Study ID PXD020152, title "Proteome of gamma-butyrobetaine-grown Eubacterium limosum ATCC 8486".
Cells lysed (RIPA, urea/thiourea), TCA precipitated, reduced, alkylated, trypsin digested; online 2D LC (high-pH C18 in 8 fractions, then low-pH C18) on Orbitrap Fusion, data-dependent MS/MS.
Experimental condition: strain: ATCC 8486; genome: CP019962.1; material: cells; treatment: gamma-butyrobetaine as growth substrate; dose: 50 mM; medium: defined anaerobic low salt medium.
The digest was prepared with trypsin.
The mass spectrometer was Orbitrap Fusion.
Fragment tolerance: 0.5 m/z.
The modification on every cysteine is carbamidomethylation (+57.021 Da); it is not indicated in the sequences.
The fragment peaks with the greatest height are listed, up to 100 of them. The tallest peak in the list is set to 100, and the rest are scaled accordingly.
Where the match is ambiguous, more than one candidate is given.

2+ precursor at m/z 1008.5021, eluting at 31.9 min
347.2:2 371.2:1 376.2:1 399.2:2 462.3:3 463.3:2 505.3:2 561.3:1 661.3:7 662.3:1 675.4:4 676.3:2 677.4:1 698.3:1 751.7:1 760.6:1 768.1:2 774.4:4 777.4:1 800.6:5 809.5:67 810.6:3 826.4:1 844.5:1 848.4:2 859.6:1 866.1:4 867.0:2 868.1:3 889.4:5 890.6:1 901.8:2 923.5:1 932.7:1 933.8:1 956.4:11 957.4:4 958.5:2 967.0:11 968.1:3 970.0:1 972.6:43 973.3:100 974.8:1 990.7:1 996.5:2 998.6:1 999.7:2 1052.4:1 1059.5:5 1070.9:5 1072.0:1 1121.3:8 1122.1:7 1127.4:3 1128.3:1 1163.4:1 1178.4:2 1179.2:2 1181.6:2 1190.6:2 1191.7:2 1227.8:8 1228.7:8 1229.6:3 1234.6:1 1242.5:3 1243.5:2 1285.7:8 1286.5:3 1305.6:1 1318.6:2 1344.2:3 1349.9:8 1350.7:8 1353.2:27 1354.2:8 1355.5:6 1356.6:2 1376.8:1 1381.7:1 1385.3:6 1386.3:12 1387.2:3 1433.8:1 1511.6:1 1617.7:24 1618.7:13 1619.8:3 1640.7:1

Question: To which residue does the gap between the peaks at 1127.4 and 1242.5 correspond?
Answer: The difference is 115.1, which corresponds to aspartate (D), residue mass 115.0.

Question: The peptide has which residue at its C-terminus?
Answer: Lysine, symbol K.

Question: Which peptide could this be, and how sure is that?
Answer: VDAIPSDQMGLDIGVETQK
Assignment confidence: 0.99

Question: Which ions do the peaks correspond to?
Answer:
| m/z | ion |
|---|---|
| 809.5 | y15^2 |
| 1617.7 | y15 |
| 1618.7 | y15 13C |
| 661.3 | y6 |
| 1059.5 | y10 |
| 889.4 | y8 |
| 774.4 | y7 |
| 866.1 | y16^2 |
| 957.4 | b9 |
| 1242.5 | b12 |
| 1127.4 | b11 |
| 1318.6 | y12 |
| 1190.6 | y11 |
| 999.7 | p-H2O^2 |
| 505.3 | y4 |
| 1191.7 | y11 13C |
| 1243.5 | b12 13C |
| 958.5 | b9 13C |
| 662.3 | y6 13C |
| 1128.3 | b11 13C |

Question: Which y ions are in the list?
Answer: y4, y6, y7, y8, y10, y11, y12, y15 and y16.

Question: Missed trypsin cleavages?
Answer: There are none.

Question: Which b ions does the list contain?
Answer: b9, b11 and b12.

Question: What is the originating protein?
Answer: Phosphoglycerate kinase (pgk, A0AAC9QQX7), residues 285 to 303.